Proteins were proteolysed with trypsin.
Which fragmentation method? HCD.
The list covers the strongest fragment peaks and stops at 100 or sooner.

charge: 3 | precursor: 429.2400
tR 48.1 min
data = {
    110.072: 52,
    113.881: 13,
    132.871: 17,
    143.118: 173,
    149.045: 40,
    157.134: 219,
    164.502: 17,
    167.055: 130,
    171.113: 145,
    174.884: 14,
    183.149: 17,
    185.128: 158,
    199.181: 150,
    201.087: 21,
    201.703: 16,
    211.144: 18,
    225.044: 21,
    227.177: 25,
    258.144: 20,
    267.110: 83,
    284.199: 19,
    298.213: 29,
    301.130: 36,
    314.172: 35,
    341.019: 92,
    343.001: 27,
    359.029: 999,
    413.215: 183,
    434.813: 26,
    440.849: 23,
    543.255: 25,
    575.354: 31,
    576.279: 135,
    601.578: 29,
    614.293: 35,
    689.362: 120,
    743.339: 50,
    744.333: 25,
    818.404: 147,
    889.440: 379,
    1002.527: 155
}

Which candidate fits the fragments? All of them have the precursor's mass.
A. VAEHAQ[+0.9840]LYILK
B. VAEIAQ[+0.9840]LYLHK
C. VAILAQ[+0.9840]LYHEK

Candidate C.

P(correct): 0.90
Explained peaks: y3 (413.215), y4 (576.279), y5 (689.362), y6 (818.404), y7 (889.440), y8 (1002.527), b2 (171.113), b3 (284.199), y2-H2O (258.144), a2 (143.118), int(AIL) (298.213), int(LAQ[+0.9840]) (314.172), int(Q[+0.9840]LYH) (543.255), H immonium (110.072)